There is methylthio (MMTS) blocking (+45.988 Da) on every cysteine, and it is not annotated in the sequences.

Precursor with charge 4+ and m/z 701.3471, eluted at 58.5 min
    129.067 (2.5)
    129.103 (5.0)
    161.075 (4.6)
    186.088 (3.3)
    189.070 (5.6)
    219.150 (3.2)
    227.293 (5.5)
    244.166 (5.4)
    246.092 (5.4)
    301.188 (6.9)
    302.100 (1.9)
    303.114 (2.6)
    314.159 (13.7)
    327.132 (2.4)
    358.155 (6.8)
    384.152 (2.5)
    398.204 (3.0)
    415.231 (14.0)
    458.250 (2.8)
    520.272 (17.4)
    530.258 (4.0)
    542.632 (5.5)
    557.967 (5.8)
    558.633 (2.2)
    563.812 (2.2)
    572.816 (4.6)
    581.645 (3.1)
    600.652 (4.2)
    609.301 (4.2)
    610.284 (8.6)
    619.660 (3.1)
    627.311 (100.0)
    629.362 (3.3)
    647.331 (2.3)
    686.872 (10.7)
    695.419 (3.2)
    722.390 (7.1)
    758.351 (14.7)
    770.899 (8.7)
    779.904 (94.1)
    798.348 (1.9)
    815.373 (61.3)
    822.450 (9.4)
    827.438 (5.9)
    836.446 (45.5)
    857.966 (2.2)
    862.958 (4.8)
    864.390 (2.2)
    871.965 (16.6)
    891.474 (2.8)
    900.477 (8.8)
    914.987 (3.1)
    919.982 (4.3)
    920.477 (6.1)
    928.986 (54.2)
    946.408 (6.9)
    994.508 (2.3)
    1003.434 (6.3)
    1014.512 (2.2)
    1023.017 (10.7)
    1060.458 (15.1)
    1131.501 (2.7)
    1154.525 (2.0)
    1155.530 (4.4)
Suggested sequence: KIERPAPHSQLDADLAGGMGMPDNGPK (confidence 99%)
PTMs: none
Molecular formula: C118H192N36O39S2
Explained intensity: 93%
Backbone bonds with an ion: 17 of 26
Source protein: Expressed protein (At2g36930, Q9SJL4)
Location: 168-194
Taxon: Arabidopsis thaliana
Precursor neutral mass: 2801.359 Da
Residues whose order the peaks leave open: K1-A6, P7-Q10, P26-K27
Peak labels: 129.067 internal-AG, 129.103 y1-H2O, 161.075 internal-GM-CO, 186.088 internal-AGG, 189.070 internal-GM, 244.166 y2, 246.092 internal-GGM, 301.188 y3, 302.100 internal-DAD, 303.114 internal-GGMG, 314.159 y6(2+), 327.132 internal-PDN, 384.152 internal-PDNG, 398.204 y4-NH3, 415.231 y4, 458.250 b12(3+), 520.272 b14(3+), 530.258 y5, 557.967 b15(3+), 563.812 b10-H2O(2+), 572.816 b10(2+), 581.645 b16(3+), 600.652 b17(3+), 609.301 y6-H2O, 610.284 y6-NH3, 619.660 b18(3+), 627.311 y6, 629.362 b11(2+), 686.872 b12(2+), 695.419 b6, 722.390 b13(2+), 758.351 y7, 770.899 b14-H2O(2+), 779.904 b14(2+), 798.348 y8-NH3, 815.373 y8, 827.438 b15-H2O(2+), 836.446 b15(2+), 862.958 b16-H2O(2+), 871.965 b16(2+), 891.474 b17-H2O(2+), 900.477 b17(2+), 919.982 b18-H2O(2+), 920.477 b18-NH3(2+), 928.986 b18(2+), 946.408 y9, 994.508 b19(2+), 1003.434 y10, 1014.512 b20-NH3(2+), 1023.017 b20(2+), 1060.458 y11, 1131.501 y12

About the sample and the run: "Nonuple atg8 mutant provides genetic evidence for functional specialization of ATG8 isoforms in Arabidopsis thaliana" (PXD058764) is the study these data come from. Organism of origin: Arabidopsis thaliana. Sample conditions: strain: Col-0; material: seedlings, 7-day-old; extract: streptavidin pull-down of biotinylated proteins, on-bead trypsin digest. The digestion used trypsin. How were the spectra acquired? On Orbitrap Exploris 480, using HCD.